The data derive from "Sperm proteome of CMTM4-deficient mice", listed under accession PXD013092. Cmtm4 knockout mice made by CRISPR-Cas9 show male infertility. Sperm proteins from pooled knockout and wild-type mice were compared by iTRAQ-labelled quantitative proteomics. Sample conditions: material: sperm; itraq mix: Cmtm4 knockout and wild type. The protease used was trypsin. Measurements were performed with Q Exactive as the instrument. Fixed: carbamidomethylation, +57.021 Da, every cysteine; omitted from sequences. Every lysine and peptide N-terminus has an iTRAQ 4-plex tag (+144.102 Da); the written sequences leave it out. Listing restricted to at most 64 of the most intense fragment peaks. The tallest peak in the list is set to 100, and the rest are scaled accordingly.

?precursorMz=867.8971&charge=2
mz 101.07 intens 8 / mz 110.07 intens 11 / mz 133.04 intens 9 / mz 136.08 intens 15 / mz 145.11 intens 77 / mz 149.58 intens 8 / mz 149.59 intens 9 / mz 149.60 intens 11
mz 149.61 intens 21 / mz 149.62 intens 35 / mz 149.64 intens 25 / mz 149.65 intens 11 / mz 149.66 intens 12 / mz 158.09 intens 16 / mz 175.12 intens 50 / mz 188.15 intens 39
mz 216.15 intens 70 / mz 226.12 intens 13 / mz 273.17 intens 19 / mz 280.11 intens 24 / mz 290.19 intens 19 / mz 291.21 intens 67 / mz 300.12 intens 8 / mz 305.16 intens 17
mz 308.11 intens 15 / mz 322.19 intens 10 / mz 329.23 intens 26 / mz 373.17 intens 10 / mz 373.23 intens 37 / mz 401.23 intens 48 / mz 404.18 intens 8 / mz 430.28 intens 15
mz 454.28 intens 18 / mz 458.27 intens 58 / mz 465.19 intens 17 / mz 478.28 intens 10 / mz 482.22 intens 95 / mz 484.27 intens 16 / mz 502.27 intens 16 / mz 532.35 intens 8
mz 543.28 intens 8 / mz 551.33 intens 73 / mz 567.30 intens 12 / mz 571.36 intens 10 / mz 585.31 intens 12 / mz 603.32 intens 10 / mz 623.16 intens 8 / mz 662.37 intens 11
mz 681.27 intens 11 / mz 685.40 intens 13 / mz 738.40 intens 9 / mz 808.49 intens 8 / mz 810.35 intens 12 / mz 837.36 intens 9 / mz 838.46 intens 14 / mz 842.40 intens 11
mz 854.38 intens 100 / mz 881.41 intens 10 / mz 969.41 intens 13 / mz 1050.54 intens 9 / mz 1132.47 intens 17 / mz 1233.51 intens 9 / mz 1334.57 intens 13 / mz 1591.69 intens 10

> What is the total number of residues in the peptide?
Peptide length = 14 residues.

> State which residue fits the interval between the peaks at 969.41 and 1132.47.
Gap: 163.06 | Match: tyrosine (Y) | Residue mass: 163.06

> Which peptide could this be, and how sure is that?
{"AGQTTYN[Deamidated]GVTDCFR": 0.99}

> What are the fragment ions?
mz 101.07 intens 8 immonium Q / mz 110.07 intens 11 ? / mz 133.04 intens 9 immonium C(cam) / mz 136.08 intens 15 immonium Y / mz 145.11 intens 77 intact tag / mz 149.58 intens 8 ? / mz 149.59 intens 9 ? / mz 149.60 intens 11 ?
mz 149.61 intens 21 ? / mz 149.62 intens 35 ? / mz 149.64 intens 25 ? / mz 149.65 intens 11 ? / mz 149.66 intens 12 ? / mz 158.09 intens 16 y1-NH3 / mz 175.12 intens 50 y1 / mz 188.15 intens 39 a1
mz 216.15 intens 70 b1 / mz 226.12 intens 13 ? / mz 273.17 intens 19 b2 / mz 280.11 intens 24 internal CF-CO / mz 290.19 intens 19 ? / mz 291.21 intens 67 ? / mz 300.12 intens 8 ? / mz 305.16 intens 17 y2-NH3
mz 308.11 intens 15 internal CF / mz 322.19 intens 10 y2 / mz 329.23 intens 26 ? / mz 373.17 intens 10 internal N[Deamidated]GVT / mz 373.23 intens 37 a3 / mz 401.23 intens 48 b3 / mz 404.18 intens 8 ? / mz 430.28 intens 15 ?
mz 454.28 intens 18 ? / mz 458.27 intens 58 ? / mz 465.19 intens 17 y3-NH3 / mz 478.28 intens 10 ? / mz 482.22 intens 95 y3 / mz 484.27 intens 16 b4-H2O / mz 502.27 intens 16 b4 / mz 532.35 intens 8 ?
mz 543.28 intens 8 ? / mz 551.33 intens 73 ? / mz 567.30 intens 12 ? / mz 571.36 intens 10 ? / mz 585.31 intens 12 b5-H2O / mz 603.32 intens 10 b5 / mz 623.16 intens 8 ? / mz 662.37 intens 11 ?
mz 681.27 intens 11 y5-NH3 / mz 685.40 intens 13 ? / mz 738.40 intens 9 ? / mz 808.49 intens 8 ? / mz 810.35 intens 12 ? / mz 837.36 intens 9 ? / mz 838.46 intens 14 ? / mz 842.40 intens 11 ?
mz 854.38 intens 100 y7 / mz 881.41 intens 10 b7 / mz 969.41 intens 13 y8 / mz 1050.54 intens 9 ? / mz 1132.47 intens 17 y9 / mz 1233.51 intens 9 y10 / mz 1334.57 intens 13 y11 / mz 1591.69 intens 10 ?

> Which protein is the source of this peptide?
Electrogenic aspartate/glutamate antiporter SLC25A13, mitochondrial (Slc25a13, Q9QXX4), residues 555 to 568.

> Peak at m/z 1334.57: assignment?
The peak at m/z 1334.57 comes from y11, that is, the last 11 residues (TTYNGVTDCFR), charge 1+.

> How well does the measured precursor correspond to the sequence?
Using the theoretical m/z of 867.8973, one obtains an error of -0.3 ppm.

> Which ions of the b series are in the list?
b1, b2, b3, b4, b5 and b7.